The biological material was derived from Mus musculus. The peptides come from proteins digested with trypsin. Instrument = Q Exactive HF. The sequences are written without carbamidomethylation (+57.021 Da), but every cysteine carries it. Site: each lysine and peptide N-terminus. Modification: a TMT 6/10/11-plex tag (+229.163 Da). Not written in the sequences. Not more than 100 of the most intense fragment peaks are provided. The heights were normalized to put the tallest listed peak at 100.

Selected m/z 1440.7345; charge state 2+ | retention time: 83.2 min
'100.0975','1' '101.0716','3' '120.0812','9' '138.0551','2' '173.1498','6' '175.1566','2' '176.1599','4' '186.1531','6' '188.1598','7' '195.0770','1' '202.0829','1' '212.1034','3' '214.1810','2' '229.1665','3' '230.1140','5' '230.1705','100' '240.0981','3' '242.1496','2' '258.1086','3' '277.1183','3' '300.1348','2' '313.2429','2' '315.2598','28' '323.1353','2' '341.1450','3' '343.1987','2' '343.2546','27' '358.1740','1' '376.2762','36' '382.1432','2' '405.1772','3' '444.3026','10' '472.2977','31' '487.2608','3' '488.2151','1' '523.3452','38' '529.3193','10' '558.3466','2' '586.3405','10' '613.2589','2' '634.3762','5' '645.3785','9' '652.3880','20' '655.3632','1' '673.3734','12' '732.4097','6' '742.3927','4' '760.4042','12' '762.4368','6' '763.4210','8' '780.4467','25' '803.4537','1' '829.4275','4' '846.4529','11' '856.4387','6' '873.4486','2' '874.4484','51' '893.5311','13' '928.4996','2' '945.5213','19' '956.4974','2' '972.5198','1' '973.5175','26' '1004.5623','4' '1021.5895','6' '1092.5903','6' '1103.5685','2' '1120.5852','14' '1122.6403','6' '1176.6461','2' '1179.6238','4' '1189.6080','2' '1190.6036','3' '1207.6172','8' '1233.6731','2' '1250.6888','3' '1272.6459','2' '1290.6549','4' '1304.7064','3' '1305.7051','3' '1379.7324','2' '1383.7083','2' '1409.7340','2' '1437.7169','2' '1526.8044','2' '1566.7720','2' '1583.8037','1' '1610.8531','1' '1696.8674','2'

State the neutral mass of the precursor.
2879.454 Da, from (m/z − 1.00728) × 2.

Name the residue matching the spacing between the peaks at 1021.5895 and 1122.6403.
They sit 101.0508 apart, and that matches threonine (T) (residue mass 101.0477).

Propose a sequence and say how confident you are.
IEGGSSNVFSM[Oxidation]FEQTQIQEFK
Est. probability: 99%

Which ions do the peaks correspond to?
230.1705,intact tag
874.4484,b_7
523.3452,y_2
376.2762,y_1
472.2977,b_2
315.2598,a_1
343.2546,b_1
973.5175,b_8
780.4467,y_4
652.3880,y_3
945.5213,a_8
1120.5852,b_9
893.5311,y_5
673.3734,b_5
760.4042,b_6
846.4529,a_7
586.3405,b_4
444.3026,a_2
529.3193,b_3
645.3785,a_5
120.0812,F immonium
763.4210,y_4-NH3
1207.6172,b_10
1021.5895,y_6
1122.6403,y_7
1092.5903,a_9
856.4387,b_7-H2O
732.4097,a_6
762.4368,y_4-H2O
230.1140,QT internal
634.3762,y_3-H2O
742.3927,b_6-H2O
1179.6238,a_10
1290.6549,b_11-CH4SO
1004.5623,y_6-NH3
405.1772,FEQ internal
258.1086,EQ internal
277.1183,FE internal
212.1034,QT-H2O internal
1190.6036,b_10-H2O iso1
101.0716,Q immonium
240.0981,EQ-H2O internal
1250.6888,y_8
1526.8044,y_10
1189.6080,b_10-H2O
242.1496,QI internal
1566.7720,b_13-CH4SO
558.3466,a_4
1379.7324,y_9
382.1432,FSM[Oxidation] internal
1437.7169,b_12-CH4SO
1103.5685,b_9-NH3
1233.6731,y_8-NH3
1696.8674,y_12-CH4SO
956.4974,b_8-NH3
343.1987,TQI internal
358.1740,QTQ internal
202.0829,SN internal
655.3632,b_5-H2O

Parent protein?
Myosin regulatory light chain 2, ventricular/cardiac muscle isoform (Myl2, P51667), residues 10 to 30 (not unique: other genes encoding it, 1).

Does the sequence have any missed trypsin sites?
No missed sites.